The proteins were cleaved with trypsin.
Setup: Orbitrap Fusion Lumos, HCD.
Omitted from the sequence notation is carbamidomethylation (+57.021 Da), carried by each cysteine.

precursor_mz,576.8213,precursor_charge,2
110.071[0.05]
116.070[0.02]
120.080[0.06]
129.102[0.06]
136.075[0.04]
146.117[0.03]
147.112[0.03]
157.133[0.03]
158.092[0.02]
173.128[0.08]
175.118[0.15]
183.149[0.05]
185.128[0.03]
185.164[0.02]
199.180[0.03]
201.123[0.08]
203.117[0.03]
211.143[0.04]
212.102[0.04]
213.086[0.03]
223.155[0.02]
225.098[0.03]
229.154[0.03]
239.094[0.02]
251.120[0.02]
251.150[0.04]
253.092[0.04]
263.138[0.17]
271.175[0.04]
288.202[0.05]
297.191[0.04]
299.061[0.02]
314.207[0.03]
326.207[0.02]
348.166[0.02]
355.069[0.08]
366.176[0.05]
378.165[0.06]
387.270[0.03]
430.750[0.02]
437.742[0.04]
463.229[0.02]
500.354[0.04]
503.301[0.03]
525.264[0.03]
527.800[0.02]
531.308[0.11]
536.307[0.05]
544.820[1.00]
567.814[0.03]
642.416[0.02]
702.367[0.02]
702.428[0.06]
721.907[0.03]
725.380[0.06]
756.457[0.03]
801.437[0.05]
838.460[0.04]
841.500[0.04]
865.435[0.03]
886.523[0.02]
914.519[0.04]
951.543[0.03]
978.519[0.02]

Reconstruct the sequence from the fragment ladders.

Precursor m/z = 576.8213, charge = 2+, neutral mass = 1151.628 Da.

y series, C-terminal residue first, counted from water plus a proton (19.018):
y1 175.118: +156.100 = R
y2 288.202: +113.084 = L/I
y3 387.270: +99.068 = V
y4 500.354: +113.084 = L/I
y 702.428: +202.074 = perhaps A + M, or D + S (order unknown)
Spacing between the final y ion and MH+: 450.21 = a stretch of undetermined residues

b series, read from the N-terminus, beginning at a proton (1.007):
b 865.435: +864.428 = a stretch of undetermined residues
b 978.519: +113.084 = L/I
Interval from the last b ion to the full peptide (MH+ less H2O): 156.11 = R

Partial sequence: <450.21><202.074>LVLR. L is written for L/I.

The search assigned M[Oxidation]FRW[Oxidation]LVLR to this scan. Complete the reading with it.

The gap of 450.21 is M[Oxidation]FR, calculated 450.205.
The gap of 202.074 is W[Oxidation], calculated 202.074.
Whole peptide: calculated 1151.627 Da, measured 1151.628.

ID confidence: 90%
Assigned peaks: {"imm(F)": 120.080, "y1-NH3": 158.092, "y1": 175.118, "y2-NH3": 271.175, "y2": 288.202, "y3": 387.270, "y4": 500.354, "y7(2+)": 503.301, "precursor-CH4SO(2+)": 544.820, "precursor-H2O(2+)": 567.814, "b5-CH4SO": 702.367, "y5": 702.428, "b6-CH4SO": 801.437, "y6-NH3": 841.500, "b6": 865.435, "b7-CH4SO": 914.519, "b7": 978.519}